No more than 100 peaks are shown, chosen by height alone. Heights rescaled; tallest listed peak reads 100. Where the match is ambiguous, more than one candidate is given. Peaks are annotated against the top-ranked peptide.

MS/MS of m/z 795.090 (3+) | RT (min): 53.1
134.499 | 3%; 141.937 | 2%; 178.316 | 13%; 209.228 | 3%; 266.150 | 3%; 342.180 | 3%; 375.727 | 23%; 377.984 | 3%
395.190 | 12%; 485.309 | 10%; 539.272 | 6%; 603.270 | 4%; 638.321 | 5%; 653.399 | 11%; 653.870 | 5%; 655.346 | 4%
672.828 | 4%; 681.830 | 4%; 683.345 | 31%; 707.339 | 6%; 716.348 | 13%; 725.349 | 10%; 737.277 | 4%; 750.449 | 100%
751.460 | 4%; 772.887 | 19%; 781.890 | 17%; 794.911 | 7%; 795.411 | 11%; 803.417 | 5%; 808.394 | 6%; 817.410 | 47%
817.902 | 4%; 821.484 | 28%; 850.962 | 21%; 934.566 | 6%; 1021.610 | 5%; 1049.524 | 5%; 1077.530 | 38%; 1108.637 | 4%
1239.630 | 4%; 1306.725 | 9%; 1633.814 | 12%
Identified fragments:
266.150,internal-PAP
342.180,b7++
375.727,y7++
395.190,internal-PPAE
485.309,y4+
539.272,b11++
638.321,b13++
653.399,y6+
653.870,y13++
655.346,a7+
672.828,b14-H2O++
681.830,b14++
683.345,b7+
716.348,b15-H2O++
725.349,b15++
750.449,y7+
772.887,b16-H2O++
781.890,b16++
808.394,b17-H2O++
817.410,b17++
821.484,y8+
850.962,y17++
934.566,y9+
1021.610,y10+
1077.530,b11+
1108.637,y11+
1306.725,y13+
1633.814,b17+
Peptide call: SRSPSPAPPAEPTSSLAPPAPQLK
Certainty: 0.90
Molecular formula: C105H171N29O34 | Calculated monoisotopic mass: 2382.2543 Da | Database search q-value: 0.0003 | Precursor neutral mass: 2382.248 Da | Residues whose order the peaks leave open: S1-A7, P8-E11, P12-T13, P19-A20, P21-K24

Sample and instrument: Species listed for the study: Yarrowia lipolytica and Rhodotorula toruloides. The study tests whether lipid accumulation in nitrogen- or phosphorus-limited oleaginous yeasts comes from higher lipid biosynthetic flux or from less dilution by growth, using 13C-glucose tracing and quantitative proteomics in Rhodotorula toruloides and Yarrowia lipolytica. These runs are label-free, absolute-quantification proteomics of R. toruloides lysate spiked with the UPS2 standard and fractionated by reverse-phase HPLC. Sample conditions: strain: IFO0880; material: cells; method: label-free data-dependent acquisition, Orbitrap Fusion Lumos. Digestion enzyme: trypsin. Fragmented using HCD.